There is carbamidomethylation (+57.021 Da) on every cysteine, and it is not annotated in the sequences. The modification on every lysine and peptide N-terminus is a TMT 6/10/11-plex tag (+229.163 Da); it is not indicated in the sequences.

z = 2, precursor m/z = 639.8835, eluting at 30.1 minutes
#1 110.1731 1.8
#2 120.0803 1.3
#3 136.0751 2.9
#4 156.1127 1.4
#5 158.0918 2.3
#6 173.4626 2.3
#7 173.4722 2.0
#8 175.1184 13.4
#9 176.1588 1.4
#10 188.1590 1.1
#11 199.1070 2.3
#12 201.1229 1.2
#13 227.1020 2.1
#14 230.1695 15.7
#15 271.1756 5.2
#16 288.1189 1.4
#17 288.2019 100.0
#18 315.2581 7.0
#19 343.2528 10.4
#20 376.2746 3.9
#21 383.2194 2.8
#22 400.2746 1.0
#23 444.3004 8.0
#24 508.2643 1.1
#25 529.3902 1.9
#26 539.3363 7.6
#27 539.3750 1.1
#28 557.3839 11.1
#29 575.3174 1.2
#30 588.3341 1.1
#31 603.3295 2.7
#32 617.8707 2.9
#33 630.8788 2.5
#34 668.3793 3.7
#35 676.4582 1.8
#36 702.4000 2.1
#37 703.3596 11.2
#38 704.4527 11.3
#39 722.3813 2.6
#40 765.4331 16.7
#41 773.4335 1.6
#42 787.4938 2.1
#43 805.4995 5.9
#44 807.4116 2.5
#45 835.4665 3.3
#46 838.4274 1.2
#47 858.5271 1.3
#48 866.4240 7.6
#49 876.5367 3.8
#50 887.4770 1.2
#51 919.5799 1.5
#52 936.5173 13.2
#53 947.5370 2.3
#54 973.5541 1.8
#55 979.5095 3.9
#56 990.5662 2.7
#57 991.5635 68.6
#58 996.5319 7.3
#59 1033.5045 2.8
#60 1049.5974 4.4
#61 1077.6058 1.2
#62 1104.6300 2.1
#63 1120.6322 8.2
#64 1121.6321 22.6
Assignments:
175.1184  y1+ +R
288.2019  y2+ +I
575.3174  y5+ +TAD
722.3813  y6+ +F
835.4665  y7+ +L
936.5173  y8+ +T
343.2528  b1+ +I
444.3004  b2+ +T
557.3839  b3+ +L
704.4527  b4+ +F
805.4995  b5+ +T
876.5367  b6+ +A
991.5635  b7+ +D
158.0918  y1-NH3+
271.1756  y2-NH3+
539.3750  b3-H2O+
787.4938  b5-H2O+
858.5271  b6-H2O+
973.5541  b7-H2O+
315.2581  a1+
529.3902  a3+
676.4582  a4+
630.8788  prec-H2O++
288.1189  internal-TAD
120.0803  immonium F
230.1695  cleaved tag
Hits:
#1 ITLFTADIR: 99%
Molecular formula: C56[13C]4H100N13[15N]O16 | Monoisotopic mass: 1277.7546 Da | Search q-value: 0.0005 | Source protein: Endo-1,3(4)-beta-glucanase-like protein (CTHT_0047340, G0S9V7) | Location: 106-114 | Species: Chaetomium thermophilum | Measured neutral mass: 1277.752 Da

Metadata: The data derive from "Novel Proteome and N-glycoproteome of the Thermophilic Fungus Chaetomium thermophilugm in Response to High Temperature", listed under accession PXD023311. The sample is from Thermochaetoides thermophila. Cleaved with trypsin. Fragmentation was carried out by HCD, with Q Exactive Plus as the instrument.